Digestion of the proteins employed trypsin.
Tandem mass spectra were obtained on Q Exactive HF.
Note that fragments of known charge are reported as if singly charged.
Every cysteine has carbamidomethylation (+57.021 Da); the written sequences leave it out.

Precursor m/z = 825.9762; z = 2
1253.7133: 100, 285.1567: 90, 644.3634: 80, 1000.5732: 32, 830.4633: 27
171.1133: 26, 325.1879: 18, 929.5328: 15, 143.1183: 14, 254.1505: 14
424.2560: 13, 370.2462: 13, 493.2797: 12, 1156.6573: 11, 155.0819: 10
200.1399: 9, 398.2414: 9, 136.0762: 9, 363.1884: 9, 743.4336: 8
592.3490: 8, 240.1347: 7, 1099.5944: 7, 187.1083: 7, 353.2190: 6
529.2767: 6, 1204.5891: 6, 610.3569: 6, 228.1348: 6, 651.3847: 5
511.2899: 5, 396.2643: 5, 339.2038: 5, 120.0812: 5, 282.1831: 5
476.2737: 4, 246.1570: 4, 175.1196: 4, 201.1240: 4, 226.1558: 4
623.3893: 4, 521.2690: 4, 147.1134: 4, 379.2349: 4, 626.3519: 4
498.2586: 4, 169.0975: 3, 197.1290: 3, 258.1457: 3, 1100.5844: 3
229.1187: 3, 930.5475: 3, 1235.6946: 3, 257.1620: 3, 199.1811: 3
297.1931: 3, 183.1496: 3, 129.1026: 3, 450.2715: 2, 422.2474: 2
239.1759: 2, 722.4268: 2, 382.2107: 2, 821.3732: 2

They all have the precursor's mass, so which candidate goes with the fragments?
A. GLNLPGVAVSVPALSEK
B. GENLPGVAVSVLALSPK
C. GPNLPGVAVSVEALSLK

A. Count of matched b and y ions: 15 for A, 1 for B and 3 for C.

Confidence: confident
Peak labels:
129.1026 → y1-18
143.1183 → a2
147.1134 → y1
155.0819 → int. PG
169.0975 → int. PA
171.1133 → b2
187.1083 → int. VS
197.1290 → int. VP
200.1399 → int. LN-28
201.1240 → int. LS
228.1348 → int. LN
254.1505 → int. PGV
257.1620 → a3
258.1457 → y2-18
282.1831 → int. PAL
285.1567 → b3
325.1879 → int. NLP
363.1884 → y3
370.2462 → a4
382.2107 → int. NLPG
398.2414 → b4
424.2560 → int. PGVAV
476.2737 → y4
498.2586 → int. PALSE
511.2899 → int. PGVAVS
623.3893 → a7
626.3519 → y6-18
644.3634 → y6
651.3847 → b7
722.4268 → b8
743.4336 → y7
830.4633 → y8
929.5328 → y9
1000.5732 → y10
1156.6573 → y12
1235.6946 → y13-18
1253.7133 → y13